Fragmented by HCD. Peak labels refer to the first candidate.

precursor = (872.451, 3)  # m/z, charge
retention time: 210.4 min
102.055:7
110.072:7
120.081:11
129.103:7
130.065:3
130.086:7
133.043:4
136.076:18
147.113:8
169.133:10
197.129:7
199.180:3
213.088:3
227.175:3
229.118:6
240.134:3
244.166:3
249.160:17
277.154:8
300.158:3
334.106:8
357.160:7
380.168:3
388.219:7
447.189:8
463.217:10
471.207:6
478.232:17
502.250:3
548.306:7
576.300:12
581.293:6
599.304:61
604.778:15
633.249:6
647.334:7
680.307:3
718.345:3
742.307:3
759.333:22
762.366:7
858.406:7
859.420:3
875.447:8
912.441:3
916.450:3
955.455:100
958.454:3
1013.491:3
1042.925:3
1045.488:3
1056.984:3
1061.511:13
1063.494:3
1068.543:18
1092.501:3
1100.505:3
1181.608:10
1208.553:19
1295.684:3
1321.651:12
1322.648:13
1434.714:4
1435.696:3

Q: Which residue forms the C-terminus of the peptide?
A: K (lysine).

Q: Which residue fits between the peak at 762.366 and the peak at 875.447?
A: With a residue mass of 113.084, leucine or isoleucine (L/I) matches the gap of 113.081.

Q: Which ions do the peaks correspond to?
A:
147.113  y1 +K
502.250  y4 +PEE
599.304  y5 +P
300.158  y5^2
759.333  y6 +C(+57.02)
380.168  y6^2
858.406  y7 +V
955.455  y8 +P
478.232  y8^2
1068.543  y9 +L
1181.608  y10 +L
277.154  b2 +YI
463.217  b4 +EG
576.300  b5 +I
647.334  b6 +A
762.366  b7 +D
875.447  b8 +L
1061.511  b10 +GE
1208.553  b11 +M(+15.99)
1321.651  b12 +I
1434.714  b13 +L
129.103  y1-H2O
130.086  y1-NH3
581.293  y5-H2O
742.307  y6-NH3
249.160  a2
548.306  a5
169.133  int. PV-CO
197.129  int. PV
199.180  int. IL-CO
227.175  int. IL
229.118  int. DL
334.106  int. GEM(+15.99)
357.160  int. PVC(+57.02)
447.189  int. LGEM(+15.99)
680.307  int. PVC(+57.02)PPE
102.055  Imm-E
133.043  Imm-C(cam)
136.076  Imm-Y
1322.648  b12 13C

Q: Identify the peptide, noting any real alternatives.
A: YIEGIADLGEM(+15.99)ILLLPVC(+57.02)PPEEK, almost certain